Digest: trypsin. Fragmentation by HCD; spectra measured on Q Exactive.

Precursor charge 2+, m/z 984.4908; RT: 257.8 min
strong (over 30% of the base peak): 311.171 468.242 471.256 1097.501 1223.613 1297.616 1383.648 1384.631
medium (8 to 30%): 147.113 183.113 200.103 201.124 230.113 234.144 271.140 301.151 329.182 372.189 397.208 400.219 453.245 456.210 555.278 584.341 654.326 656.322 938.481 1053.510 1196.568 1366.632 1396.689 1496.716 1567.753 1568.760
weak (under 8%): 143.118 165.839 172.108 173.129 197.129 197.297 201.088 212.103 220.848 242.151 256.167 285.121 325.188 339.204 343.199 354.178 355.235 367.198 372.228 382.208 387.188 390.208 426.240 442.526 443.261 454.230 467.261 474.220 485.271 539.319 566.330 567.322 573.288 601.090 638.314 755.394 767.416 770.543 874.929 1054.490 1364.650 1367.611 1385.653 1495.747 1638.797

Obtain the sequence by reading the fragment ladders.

The precursor m/z of 984.4908 at charge 2+ translates to a neutral mass of 1966.967 Da.

y series, C-terminal end first, starting from the mass of water plus a proton (19.018):
y1 147.113: +128.095 = K
y2 234.144: +87.031 = S
y3 397.208: +163.064 = Y
y4 468.242: +71.034 = A
y5 654.326: +186.084 = W
y6 767.416: +113.090 = L/I
y8 938.481: +171.065 = a gap that may be G + N (this step gives no order)
y9 1053.510: +115.029 = D
y11 1223.613: +170.103 = a gap that may be A + V, or G + L/I (this step gives no order)
y12 1383.648: +160.035 = C(+57.02)
y13 1496.716: +113.068 = L/I
y14 1567.753: +71.037 = A
y15 1638.797: +71.044 = A
Taking the last y ion from MH+ leaves 329.18 = an unassigned stretch

From these steps alone: [329.18]AALC[Carbamidomethyl][170.103]D[171.065]LWAYSK. Read L as L or I.

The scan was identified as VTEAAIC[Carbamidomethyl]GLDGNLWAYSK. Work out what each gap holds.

329.18 = VTE (calculated 329.159)
170.103 = GL (calculated 170.106)
171.065 = GN (calculated 171.064)
Whole peptide: calculated 1966.946 Da, measured 1966.967.

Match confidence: 0.90
Identified fragments: 147.11 = y1 | 173.13 = a2 | 183.11 = b2-H2O | 201.12 = b2 | 234.14 = y2 | 256.17 = int AAI | 397.21 = y3 | 454.23 = b5-H2O | 468.24 = y4 | 567.32 = b6-H2O | 654.33 = y5 | 767.42 = y6 | 938.48 = y8 | 1053.51 = y9 | 1223.61 = y11 | 1297.62 = b13-NH3 | 1366.63 = y12-NH3 | 1383.65 = y12 | 1496.72 = y13 | 1567.75 = y14 | 1568.76 = y14 iso1 | 1638.80 = y15